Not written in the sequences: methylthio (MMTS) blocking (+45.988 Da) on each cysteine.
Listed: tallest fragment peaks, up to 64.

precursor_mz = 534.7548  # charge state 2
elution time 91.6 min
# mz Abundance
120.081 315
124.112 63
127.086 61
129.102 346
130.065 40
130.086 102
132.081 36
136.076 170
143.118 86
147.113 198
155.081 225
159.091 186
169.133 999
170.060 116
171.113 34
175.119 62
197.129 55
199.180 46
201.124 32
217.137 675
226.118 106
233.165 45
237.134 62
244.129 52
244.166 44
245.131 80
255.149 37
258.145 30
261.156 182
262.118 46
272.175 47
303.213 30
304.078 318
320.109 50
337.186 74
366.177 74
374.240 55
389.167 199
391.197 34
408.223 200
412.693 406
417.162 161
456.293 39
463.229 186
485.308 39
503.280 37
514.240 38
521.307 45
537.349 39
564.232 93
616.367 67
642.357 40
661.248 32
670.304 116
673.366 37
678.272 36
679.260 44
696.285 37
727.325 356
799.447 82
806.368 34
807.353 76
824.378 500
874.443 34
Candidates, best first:
* LMPGCIFNK, firm, 99%
Modified residues: only the fixed ones
Formula: C47H77N11O11S3
Calculated monoisotopic mass: 1067.4966 Da
Bonds covered: 7 of 8
Precursor neutral mass: 1067.495 Da
Order taken from the database: L1-M2
Labelled peaks: 120.081 (F immonium); 127.086 (PG-CO internal); 129.102 (y1-H2O); 130.086 (y1-NH3); 147.113 (y1); 155.081 (PG internal); 217.137 (a2); 244.129 (y2-NH3); 245.131 (b2); 261.156 (y2); 262.118 (FN internal); 304.078 (PGC internal); 320.109 (GCI internal); 391.197 (y3-NH3); 408.223 (y3); 412.693 (y7 2+); 417.162 (PGCI internal); 521.307 (y4); 564.232 (PGCIF internal); 670.304 (y5); 678.272 (PGCIFN internal); 727.325 (y6); 807.353 (y7-NH3); 824.378 (y7)

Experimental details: Sample origin: Marchantia polymorpha. Proteolytic enzyme: trypsin. The fragmentation method was HCD, and the measurements were made on Orbitrap Exploris 480.